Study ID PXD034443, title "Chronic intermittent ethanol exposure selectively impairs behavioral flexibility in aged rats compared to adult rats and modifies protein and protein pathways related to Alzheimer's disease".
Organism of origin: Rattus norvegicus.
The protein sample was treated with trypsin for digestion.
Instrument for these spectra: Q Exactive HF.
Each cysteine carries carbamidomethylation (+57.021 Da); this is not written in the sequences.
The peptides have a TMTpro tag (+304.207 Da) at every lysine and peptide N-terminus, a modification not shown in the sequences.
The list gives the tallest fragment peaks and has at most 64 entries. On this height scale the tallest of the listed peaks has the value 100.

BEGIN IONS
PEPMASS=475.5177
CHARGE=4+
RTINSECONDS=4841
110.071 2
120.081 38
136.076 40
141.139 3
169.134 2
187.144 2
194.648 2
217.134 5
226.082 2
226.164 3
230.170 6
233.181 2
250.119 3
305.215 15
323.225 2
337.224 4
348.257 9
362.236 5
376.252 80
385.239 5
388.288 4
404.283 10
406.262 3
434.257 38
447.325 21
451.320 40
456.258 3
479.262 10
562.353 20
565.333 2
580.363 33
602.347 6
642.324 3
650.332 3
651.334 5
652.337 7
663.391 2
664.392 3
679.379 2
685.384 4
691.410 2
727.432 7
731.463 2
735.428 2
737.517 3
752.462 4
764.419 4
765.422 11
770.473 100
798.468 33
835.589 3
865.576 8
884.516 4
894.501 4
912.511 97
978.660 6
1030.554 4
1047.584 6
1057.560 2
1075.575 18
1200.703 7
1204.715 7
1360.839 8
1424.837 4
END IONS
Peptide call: EPAT(-h2o)INYPFEK
Estimated confidence: 0.85
Next best: none found
Modified residues: dehydration on T4
Error: -0.9 ppm
Intensity explained: 66%
Bonds covered: 9 of 10
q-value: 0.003
Protein's organism: Rattus norvegicus
Peak identities: immonium F 120.081, immonium Y 136.076, y1++ 226.164, intact tag 305.215, a1 406.262, b1 434.257, y1 451.320, int. PAT(-h2o)IN 479.262, y2-H2O 562.353, y2 580.363, b3 602.347, int. PAT(-h2o)INY 642.324, b4 685.384, y3 727.432, a5 770.473, b5 798.468, a6 884.516, b6-H2O 894.501, b6 912.511, a7 1047.584, b7-H2O 1057.560, b7 1075.575